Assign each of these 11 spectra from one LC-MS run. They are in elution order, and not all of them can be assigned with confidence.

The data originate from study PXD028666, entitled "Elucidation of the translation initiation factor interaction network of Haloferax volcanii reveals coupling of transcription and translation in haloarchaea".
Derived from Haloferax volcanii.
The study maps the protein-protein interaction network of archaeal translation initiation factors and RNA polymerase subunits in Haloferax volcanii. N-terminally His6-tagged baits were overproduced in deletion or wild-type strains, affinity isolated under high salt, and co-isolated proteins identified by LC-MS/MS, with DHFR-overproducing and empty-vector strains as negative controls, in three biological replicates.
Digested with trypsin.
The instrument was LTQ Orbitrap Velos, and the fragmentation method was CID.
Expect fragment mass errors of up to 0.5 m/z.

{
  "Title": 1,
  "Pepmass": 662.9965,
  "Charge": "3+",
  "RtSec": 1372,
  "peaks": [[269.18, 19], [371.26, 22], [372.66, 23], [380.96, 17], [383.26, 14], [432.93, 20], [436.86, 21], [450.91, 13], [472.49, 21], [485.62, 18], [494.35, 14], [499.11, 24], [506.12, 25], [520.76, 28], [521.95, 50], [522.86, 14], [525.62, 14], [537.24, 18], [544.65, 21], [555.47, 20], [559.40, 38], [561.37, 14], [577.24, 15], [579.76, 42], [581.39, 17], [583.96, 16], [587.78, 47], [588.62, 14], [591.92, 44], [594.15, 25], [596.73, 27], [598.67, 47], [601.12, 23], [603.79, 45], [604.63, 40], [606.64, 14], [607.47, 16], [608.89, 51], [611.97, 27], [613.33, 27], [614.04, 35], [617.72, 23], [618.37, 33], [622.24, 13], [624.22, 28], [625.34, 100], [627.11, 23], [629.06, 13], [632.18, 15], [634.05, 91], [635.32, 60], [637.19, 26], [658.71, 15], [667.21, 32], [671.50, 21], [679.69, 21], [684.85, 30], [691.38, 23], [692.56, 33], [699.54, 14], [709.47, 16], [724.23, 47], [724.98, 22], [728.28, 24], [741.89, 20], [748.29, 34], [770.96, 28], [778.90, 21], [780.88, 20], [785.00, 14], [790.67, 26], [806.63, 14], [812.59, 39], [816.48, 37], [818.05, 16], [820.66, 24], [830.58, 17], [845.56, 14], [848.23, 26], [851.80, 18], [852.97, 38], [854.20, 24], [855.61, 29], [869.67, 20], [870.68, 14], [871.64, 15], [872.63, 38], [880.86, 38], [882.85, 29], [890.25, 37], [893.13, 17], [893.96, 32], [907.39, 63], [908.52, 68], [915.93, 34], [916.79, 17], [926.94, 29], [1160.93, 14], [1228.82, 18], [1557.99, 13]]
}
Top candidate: AREAIEAAGGTAEYHRER, low
Peak assignments:
- 371.26: b7++
- 380.96: y5++
- 520.76: y14+++
- 624.22: y11++
- 724.23: y13++
- 780.88: y14++
- 812.59: b8
- 880.86: y16++
- 907.39: b17++

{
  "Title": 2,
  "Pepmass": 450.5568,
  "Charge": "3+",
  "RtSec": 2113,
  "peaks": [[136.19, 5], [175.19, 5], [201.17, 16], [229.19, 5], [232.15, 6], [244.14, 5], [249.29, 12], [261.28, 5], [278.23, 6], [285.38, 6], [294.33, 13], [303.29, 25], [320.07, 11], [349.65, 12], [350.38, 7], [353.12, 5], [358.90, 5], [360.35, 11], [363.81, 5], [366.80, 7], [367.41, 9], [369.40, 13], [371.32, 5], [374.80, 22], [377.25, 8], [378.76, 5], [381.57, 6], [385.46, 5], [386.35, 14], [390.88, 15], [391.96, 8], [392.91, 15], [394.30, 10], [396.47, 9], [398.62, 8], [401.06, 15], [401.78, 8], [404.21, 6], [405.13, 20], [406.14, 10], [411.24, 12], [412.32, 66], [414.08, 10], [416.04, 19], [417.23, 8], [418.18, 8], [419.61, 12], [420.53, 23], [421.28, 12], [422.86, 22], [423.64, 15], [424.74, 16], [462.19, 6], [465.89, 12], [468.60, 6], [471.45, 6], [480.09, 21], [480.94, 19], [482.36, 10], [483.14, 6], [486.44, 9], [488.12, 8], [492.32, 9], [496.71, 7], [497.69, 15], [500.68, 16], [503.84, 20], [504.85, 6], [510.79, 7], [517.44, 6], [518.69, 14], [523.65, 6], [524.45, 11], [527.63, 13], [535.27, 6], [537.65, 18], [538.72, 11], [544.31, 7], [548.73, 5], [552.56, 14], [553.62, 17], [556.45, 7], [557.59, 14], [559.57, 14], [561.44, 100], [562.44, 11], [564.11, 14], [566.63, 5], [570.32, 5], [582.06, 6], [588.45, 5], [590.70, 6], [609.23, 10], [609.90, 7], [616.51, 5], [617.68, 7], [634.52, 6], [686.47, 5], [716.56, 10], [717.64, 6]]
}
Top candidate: DLYNKEFHAGR, fairly high
Modifications: none | Molecular formula: C60H88N18O18 | Calculated mass: 1348.6524 Da | Share of listed intensity explained: 25% | Residues the ladder does not order: K5-E6, F7-H8
Peak assignments:
- 136.19: imm(Y)
- 175.19: y1
- 201.17: a2
- 229.19: b2
- 232.15: y2
- 294.33: y5++
- 303.29: y3
- 412.32: y10+++
- 422.86: y7++
- 480.09: y8++
- 524.45: b8++
- 561.44: y9++

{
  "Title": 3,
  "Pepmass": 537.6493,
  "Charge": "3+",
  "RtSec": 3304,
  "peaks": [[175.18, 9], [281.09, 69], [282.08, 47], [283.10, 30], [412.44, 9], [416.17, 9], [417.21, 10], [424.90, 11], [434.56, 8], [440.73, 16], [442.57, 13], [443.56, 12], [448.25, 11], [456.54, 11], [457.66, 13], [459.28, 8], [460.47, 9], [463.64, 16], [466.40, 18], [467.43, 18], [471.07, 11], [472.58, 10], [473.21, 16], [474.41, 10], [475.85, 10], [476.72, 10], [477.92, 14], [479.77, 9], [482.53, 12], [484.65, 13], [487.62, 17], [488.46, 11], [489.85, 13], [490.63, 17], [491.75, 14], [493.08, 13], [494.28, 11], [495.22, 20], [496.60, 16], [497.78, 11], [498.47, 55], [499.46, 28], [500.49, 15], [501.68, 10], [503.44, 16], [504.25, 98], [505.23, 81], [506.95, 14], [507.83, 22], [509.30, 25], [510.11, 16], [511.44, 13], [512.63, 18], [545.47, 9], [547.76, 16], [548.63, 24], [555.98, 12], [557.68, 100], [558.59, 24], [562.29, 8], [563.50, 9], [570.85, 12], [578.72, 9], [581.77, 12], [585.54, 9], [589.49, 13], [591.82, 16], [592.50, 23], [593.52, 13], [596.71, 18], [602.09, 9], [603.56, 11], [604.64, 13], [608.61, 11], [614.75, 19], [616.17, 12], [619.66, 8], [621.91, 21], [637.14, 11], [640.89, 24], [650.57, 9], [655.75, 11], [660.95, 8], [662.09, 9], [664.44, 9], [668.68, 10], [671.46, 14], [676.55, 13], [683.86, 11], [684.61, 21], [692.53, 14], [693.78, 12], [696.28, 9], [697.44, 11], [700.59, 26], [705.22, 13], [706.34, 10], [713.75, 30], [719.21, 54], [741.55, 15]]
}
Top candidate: LLRDVGRTPLSVER, fairly high
Modifications: none | Molecular formula: C69H123N23O21 | Calculated mass: 1609.9264 Da | Share of listed intensity explained: 13% | Residues the ladder does not order: L1-D4, G6-E13
Peak assignments:
- 175.18: y1
- 498.47: b4
- 507.83: y9++
- 557.68: y10++
- 719.21: b13++

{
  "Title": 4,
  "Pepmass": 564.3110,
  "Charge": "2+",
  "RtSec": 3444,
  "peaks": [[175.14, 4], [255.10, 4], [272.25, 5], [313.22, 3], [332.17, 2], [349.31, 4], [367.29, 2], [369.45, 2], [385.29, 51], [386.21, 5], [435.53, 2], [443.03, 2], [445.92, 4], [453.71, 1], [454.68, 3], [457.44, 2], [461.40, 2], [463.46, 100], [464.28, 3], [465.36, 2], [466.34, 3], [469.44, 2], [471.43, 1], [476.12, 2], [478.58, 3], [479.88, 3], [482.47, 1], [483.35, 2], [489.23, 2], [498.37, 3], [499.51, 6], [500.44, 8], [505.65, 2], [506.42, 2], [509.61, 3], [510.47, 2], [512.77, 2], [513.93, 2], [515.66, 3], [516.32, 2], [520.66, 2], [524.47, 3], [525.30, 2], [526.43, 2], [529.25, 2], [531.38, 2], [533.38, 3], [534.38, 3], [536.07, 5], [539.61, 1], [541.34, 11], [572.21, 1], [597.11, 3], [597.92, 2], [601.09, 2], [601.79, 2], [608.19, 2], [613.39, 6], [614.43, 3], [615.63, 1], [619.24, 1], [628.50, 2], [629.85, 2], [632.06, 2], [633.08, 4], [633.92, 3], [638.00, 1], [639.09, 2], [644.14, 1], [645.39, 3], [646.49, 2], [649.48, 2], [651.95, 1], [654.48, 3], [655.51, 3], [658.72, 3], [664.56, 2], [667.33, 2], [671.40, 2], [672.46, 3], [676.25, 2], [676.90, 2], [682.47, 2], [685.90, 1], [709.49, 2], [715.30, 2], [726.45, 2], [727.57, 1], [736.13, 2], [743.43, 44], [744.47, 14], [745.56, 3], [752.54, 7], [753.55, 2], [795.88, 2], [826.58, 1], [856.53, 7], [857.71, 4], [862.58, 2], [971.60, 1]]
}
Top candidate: SDGVRLDIPR, fairly high
Modifications: none | Molecular formula: C47H82N16O16 | Calculated mass: 1126.6095 Da | Share of listed intensity explained: 56% | Residues the ladder does not order: S1-D2, G3-R5, P9-R10
Peak assignments:
- 272.25: y2
- 385.29: y3
- 386.21: y3 iso1
- 463.46: y8++
- 498.37: b5-NH3
- 500.44: y4
- 613.39: y5
- 614.43: y5 iso1
- 743.43: b7
- 744.47: b7 iso1
- 752.54: y6-NH3
- 753.55: y6-NH3 iso1
- 856.53: b8
- 857.71: b8 iso1

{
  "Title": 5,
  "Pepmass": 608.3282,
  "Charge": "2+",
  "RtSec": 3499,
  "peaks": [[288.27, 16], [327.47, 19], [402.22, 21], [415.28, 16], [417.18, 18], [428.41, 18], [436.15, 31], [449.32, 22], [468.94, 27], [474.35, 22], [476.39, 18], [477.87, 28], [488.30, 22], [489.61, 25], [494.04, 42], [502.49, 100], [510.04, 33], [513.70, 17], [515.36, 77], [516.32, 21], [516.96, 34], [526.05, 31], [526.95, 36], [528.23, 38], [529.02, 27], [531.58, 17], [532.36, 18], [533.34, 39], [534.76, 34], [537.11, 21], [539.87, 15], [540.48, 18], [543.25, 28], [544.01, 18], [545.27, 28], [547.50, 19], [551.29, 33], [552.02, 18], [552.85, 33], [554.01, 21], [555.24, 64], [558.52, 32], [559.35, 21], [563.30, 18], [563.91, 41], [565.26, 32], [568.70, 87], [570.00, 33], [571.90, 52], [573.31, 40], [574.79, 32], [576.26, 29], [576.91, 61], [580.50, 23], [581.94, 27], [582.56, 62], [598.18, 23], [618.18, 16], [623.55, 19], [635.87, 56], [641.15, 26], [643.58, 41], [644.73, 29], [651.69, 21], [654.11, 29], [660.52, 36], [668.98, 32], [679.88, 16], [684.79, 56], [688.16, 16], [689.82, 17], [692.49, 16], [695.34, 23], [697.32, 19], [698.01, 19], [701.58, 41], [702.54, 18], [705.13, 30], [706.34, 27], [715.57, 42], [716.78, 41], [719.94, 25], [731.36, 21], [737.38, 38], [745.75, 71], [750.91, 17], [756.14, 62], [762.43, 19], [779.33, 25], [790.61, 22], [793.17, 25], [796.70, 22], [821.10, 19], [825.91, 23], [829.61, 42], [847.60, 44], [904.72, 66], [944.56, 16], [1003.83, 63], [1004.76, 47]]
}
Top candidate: VIVGGFQPENR, medium
Peak assignments:
- 502.49: y9++
- 515.36: y4
- 516.32: y4 iso1
- 643.58: y5
- 701.58: b7
- 702.54: b7 iso1
- 790.61: y6
- 847.60: y7
- 904.72: y8
- 1003.83: y9
- 1004.76: y9 iso1

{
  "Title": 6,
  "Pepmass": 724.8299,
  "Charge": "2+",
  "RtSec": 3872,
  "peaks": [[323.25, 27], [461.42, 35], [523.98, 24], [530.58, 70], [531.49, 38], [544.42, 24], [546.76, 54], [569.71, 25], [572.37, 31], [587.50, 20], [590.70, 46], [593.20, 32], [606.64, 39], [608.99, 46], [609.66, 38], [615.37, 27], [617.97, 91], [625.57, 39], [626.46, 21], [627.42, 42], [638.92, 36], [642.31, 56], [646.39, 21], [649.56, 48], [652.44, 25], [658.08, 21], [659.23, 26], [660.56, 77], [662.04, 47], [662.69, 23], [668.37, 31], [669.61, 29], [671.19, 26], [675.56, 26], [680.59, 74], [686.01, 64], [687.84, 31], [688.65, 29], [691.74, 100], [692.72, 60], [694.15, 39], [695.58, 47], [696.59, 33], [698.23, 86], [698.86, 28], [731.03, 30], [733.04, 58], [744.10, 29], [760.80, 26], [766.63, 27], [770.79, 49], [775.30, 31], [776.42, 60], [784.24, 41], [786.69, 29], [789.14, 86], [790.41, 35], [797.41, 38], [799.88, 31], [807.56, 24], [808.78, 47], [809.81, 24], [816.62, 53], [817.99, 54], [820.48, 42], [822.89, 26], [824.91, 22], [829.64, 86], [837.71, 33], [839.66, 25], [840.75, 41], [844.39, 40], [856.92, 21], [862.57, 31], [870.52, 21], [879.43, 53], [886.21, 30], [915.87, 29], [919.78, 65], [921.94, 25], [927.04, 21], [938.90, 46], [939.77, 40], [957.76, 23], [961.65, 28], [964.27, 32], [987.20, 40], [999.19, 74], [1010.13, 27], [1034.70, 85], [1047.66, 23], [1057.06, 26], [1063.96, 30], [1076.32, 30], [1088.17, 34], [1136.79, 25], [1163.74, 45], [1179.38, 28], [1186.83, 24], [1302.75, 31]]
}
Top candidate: unknown

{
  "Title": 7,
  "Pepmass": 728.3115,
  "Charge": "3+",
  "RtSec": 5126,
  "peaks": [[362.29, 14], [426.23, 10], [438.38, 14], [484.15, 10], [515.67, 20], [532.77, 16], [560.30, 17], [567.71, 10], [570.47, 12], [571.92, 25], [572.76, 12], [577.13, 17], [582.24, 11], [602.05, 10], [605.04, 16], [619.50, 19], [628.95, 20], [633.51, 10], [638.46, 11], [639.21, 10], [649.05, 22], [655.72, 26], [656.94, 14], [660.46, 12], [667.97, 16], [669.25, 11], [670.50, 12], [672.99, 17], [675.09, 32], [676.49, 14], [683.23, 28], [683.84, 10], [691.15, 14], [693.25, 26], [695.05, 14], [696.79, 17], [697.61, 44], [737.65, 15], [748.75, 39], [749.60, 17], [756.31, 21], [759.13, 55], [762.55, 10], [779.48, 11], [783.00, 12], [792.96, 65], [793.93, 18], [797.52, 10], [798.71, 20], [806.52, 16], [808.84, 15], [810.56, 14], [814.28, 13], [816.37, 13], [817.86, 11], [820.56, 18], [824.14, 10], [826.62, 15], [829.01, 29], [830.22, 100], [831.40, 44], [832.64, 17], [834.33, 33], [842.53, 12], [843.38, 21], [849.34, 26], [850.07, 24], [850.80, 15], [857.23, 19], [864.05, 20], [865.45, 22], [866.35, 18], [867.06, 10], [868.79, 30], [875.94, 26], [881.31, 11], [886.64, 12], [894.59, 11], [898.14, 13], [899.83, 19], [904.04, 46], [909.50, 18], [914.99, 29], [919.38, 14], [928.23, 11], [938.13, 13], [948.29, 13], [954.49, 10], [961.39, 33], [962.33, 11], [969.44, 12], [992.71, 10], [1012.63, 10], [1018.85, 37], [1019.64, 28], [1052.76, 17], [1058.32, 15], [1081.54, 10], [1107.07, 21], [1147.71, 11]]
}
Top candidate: TFKQRIDGGDFDDYFDDE, very low
Peak assignments:
- 633.51: b11++
- 748.75: b13++
- 830.22: b14++
- 904.04: y15++
- 961.39: b16++
- 1018.85: b17++

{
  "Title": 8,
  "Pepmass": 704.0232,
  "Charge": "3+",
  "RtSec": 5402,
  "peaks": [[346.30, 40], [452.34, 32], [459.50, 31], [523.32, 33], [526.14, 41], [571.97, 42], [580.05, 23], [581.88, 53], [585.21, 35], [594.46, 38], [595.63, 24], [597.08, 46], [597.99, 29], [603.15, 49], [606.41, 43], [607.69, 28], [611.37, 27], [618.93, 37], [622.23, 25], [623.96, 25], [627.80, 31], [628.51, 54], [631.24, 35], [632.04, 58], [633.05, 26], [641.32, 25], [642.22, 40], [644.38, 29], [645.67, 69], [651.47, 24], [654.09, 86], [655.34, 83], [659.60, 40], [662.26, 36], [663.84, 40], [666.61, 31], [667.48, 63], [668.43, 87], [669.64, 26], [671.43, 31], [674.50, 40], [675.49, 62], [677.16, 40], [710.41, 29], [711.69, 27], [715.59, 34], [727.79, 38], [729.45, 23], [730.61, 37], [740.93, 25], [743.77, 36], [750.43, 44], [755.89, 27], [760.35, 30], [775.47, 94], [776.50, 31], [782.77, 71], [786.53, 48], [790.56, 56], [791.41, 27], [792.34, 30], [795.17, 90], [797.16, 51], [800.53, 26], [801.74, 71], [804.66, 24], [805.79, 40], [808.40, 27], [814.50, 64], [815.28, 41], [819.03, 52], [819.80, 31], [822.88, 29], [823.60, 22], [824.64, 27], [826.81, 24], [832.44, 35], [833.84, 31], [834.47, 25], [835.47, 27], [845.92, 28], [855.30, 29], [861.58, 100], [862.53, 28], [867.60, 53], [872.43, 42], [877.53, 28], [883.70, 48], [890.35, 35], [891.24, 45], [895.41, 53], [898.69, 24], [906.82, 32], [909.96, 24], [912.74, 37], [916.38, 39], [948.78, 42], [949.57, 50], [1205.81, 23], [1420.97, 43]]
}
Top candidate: ITMGAGMMKQSLGLPAANYR, fairly high
Modifications: none | Molecular formula: C90H152N26O26S3 | Calculated mass: 2109.0533 Da | Share of listed intensity explained: 17% | Residues the ladder does not order: M3-A5, K9-L12, N18-R20
Peak assignments:
- 346.30: b3 or y6++
- 452.34: y3
- 523.32: y4
- 594.46: y5
- 644.38: b7-H2O
- 654.09: b13++
- 659.60: y12++
- 662.26: b7
- 666.61: y19+++
- 710.41: b14++
- 790.56: y14++
- 804.66: y7
- 819.03: y15++
- 861.58: y8
- 862.53: y8 iso1
- 948.78: y18++

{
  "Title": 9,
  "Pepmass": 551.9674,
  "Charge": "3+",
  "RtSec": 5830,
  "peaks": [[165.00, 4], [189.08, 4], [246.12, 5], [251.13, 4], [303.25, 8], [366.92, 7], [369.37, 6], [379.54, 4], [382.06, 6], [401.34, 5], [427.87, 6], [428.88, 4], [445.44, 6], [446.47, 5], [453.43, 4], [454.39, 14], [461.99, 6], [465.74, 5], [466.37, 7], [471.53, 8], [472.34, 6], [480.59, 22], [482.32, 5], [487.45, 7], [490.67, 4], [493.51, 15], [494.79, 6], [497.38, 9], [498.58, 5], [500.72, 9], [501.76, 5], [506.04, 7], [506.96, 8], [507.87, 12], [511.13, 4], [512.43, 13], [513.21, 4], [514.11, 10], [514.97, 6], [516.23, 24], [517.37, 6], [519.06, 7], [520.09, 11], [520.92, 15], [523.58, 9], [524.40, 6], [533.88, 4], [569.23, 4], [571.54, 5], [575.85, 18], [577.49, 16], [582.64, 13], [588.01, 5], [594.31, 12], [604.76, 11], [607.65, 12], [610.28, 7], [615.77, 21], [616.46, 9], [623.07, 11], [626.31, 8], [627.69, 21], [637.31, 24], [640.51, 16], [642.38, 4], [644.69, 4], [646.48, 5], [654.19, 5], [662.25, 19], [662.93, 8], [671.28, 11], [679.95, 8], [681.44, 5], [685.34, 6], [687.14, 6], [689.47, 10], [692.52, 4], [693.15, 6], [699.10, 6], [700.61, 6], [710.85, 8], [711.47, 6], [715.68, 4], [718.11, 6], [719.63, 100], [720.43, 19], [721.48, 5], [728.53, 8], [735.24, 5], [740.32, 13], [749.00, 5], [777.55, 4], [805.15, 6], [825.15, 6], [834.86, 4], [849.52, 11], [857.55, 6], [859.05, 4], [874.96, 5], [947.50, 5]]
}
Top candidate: SEDDLTHKLVDIIR, fairly high
Modifications: none | Molecular formula: C71H120N20O25 | Calculated mass: 1652.8733 Da | Share of listed intensity explained: 24% | Residues the ladder does not order: S1-E2, L5-T6, H7-K8, L9-V10
Peak assignments:
- 189.08: a2
- 401.34: y3
- 497.38: y8++
- 516.23: y4
- 517.37: y4 iso1
- 604.76: y10++
- 627.69: b11++
- 662.25: y11++
- 719.63: y12++
- 728.53: y6
- 740.32: b13++

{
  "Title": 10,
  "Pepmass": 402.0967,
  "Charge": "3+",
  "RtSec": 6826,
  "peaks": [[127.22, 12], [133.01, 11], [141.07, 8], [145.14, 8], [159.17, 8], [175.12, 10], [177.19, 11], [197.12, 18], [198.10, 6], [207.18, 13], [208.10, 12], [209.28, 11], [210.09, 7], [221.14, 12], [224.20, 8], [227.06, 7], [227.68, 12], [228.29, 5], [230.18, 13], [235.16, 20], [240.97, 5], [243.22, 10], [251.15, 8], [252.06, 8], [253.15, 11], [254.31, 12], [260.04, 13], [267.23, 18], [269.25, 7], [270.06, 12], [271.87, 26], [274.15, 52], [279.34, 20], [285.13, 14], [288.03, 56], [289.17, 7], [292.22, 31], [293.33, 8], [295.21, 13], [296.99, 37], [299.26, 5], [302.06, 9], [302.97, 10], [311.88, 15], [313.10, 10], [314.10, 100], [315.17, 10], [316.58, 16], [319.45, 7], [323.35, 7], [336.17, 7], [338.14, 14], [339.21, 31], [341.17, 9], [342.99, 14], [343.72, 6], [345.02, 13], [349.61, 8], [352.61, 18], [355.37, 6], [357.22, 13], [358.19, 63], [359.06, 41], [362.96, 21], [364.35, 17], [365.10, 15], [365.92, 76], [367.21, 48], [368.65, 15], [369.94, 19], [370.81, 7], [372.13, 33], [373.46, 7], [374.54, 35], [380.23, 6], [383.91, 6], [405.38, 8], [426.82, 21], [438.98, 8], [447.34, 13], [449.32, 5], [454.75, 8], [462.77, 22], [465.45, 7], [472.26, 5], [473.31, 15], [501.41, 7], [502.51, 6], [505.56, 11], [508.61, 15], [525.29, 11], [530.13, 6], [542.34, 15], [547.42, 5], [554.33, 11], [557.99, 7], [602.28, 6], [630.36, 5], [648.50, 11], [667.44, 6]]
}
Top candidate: unidentified

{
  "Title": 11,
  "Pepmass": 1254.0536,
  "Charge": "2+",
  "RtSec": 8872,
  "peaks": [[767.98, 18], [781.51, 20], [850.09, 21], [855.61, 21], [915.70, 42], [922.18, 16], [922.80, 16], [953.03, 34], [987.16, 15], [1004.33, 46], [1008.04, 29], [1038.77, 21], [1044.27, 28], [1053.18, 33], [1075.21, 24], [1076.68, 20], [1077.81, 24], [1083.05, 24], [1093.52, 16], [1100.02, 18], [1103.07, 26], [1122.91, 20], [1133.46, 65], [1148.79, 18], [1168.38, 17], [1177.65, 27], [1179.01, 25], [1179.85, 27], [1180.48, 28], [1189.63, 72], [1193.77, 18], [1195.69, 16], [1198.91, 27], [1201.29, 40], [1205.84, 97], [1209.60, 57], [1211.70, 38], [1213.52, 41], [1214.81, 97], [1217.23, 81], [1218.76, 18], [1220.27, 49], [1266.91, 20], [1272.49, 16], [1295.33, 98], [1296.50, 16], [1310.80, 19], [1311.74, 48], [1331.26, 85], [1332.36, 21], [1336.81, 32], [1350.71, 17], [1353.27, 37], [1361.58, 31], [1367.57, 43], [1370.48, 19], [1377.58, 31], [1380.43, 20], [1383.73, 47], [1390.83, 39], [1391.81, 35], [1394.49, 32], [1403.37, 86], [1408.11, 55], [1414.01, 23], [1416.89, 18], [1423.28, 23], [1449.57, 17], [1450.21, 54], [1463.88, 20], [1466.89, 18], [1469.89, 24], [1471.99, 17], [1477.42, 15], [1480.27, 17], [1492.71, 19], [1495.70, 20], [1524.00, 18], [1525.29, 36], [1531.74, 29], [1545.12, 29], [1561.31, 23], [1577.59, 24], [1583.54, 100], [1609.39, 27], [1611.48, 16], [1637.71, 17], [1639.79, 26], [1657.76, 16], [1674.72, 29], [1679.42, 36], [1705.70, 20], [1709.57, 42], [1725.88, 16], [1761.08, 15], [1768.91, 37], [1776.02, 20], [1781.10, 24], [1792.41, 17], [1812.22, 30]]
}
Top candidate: unknown